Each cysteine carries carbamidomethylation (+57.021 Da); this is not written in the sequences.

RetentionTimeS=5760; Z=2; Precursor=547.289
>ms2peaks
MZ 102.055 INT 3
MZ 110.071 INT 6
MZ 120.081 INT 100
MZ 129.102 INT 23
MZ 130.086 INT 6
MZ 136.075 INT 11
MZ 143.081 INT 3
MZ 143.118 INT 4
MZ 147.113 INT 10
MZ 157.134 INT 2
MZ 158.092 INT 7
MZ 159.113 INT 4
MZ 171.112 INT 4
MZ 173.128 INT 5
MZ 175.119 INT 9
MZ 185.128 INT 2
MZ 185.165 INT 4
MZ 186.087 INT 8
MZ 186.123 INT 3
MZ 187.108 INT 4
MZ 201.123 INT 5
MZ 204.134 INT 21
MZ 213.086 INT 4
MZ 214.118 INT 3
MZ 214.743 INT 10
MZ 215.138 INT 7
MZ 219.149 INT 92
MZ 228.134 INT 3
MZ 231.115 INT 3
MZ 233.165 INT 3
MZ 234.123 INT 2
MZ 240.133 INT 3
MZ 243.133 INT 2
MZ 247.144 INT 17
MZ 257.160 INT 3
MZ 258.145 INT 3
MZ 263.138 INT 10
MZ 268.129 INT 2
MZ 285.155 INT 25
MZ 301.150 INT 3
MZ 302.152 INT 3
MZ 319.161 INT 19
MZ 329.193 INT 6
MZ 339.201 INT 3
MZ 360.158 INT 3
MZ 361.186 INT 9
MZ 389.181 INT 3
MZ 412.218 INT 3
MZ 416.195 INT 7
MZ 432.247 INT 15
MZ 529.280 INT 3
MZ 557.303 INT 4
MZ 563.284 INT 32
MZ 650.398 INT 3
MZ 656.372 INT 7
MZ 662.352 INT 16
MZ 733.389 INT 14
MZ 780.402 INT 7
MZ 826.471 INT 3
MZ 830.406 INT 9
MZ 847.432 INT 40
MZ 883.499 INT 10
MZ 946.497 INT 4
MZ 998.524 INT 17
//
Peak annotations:
ion	m/z
y1+	147.113
y2+	204.134
y3+	319.161
y4+	432.247
y5+	563.284
y6+	662.352
y7+	733.389
y8+	847.432
y9+	946.497
b2+	247.144
b3+	361.186
y1-H2O+	129.102
y1-NH3+	130.086
y2-H2O+	186.123
y2-NH3+	187.108
y3-H2O+	301.150
y8-NH3+	830.406
a2+	219.149
internal AV-CO	143.118
internal NA-CO	158.092
internal AV	171.112
internal NA	186.087
internal VN	214.118
internal VM	231.115
internal VNA	285.155
internal AVM	302.152
internal MLD	360.158
internal NAVM	416.195
Imm-F	120.081
Hits:
#1 FVNAVMLDGK: high, 99%
Modifications: none
Neutral mass: 1092.563 Da
Residues the ladder does not order: none

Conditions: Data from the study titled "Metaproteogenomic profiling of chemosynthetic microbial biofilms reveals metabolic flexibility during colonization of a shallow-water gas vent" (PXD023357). Experimental condition: organism: microbial mat metagenome (Epsilon- and Gammaproteobacteria); material: filamentous microbial biofilm; setting: shallow-water marine gas vent, about 3 m depth; extract: total protein, Laemmli buffer and urea, in-gel trypsin digest; method: label-free nanoLC-MS/MS, C18, Q Exactive HF, data-dependent acquisition. The enzyme used for digestion was trypsin.